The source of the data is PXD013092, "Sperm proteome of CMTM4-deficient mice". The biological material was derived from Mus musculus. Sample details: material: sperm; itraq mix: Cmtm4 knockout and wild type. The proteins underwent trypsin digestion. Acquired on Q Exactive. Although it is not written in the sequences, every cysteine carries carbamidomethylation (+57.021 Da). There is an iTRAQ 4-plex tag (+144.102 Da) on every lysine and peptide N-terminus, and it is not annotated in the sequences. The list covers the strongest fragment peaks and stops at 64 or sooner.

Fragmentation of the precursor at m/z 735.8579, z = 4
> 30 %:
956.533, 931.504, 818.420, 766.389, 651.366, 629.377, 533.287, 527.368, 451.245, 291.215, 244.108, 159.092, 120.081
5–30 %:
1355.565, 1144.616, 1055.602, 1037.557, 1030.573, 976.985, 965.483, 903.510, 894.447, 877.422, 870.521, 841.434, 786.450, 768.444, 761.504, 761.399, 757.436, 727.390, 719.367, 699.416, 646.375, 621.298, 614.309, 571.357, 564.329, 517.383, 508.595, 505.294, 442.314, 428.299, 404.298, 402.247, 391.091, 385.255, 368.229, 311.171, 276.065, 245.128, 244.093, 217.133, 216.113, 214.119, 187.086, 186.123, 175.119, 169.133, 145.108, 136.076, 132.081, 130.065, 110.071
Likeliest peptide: LSGMLDGLVNVGWVDCDAQDSLCK (prob. 99%)
Modifications: only the fixed ones; Formula: C119[13C]6H202N32[15N]2O41S3; Mass error: -1.6 ppm; Backbone bonds with an ion: 16 of 23; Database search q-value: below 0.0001; Source protein: DnaJ homolog subfamily C member 10 (Dnajc10, Q9DC23); Protein positions: 279-302; Order not fixed by the main ion series: L1-G3, V11-V14, D15-D17
Ions assigned:
- 818.420: b7
- 451.245: y2
- 291.215: y1
- 159.092: imm W
- 931.504: b8
- 533.287: b4
- 766.389: y5
- 651.366: y4
- 244.108: int(GW)
- 761.399: b6
- 214.119: int(VN)
- 564.329: y3
- 646.375: b5
- 903.510: a8
- 145.108: cleaved tag
- 276.065: int(DC)
- 505.294: a4
- 402.247: b3
- 391.091: int(DCD)
- 1030.573: b9
- 1144.616: b10
- 894.447: y6
- 965.483: y7
- 216.113: int(GW-CO)
- 186.123: int(VN-CO)
- 244.093: int(QD)
- 877.422: y6-NH3
- 1355.565: y10